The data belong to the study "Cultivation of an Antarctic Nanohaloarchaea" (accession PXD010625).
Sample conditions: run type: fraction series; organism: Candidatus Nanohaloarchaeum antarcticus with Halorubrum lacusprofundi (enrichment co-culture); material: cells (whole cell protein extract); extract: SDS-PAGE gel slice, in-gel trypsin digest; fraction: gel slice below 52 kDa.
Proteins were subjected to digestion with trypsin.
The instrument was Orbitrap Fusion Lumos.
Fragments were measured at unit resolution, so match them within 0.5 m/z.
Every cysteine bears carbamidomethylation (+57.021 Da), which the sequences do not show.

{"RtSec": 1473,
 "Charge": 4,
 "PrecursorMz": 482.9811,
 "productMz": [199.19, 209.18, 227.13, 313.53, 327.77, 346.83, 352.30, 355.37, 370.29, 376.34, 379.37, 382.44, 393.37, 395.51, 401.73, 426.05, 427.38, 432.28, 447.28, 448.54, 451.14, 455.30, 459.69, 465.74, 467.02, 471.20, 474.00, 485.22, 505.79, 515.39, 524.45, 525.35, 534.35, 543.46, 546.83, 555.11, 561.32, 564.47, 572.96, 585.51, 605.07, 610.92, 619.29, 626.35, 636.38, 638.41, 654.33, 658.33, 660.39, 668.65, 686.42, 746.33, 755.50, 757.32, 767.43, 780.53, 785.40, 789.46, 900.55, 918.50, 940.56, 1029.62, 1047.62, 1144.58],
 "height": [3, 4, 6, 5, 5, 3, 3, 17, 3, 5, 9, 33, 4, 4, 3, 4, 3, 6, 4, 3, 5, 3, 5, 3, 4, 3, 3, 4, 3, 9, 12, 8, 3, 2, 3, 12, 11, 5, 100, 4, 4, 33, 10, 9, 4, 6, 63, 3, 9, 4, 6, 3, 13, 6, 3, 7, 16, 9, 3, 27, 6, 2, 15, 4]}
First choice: VGRPDEMPEEEVEKER [secure, 99%]
Modified residues: none | Elemental formula: C79H129N23O31S | Monoisotopic mass: 1927.8946 Da | Precursor mass error: +0.4 ppm | Matched intensity: 64% | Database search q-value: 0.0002 | Observed mass: 1927.895 Da
Annotation: 327.77 b6++; 382.44 y9+++; 432.28 y3+; 515.39 y8-H2O++; 524.45 y8++; 561.32 y4+; 572.96 y9++; 610.92 y15+++; 626.35 a6+ or b11-H2O++; 636.38 b6-H2O+; 638.41 y10++; 654.33 b6+; 660.39 y5+; 767.43 b7-H2O+; 785.40 b7+; 789.46 y6+; 900.55 y7-H2O+; 918.50 y7+; 1047.62 y8+; 1144.58 y9+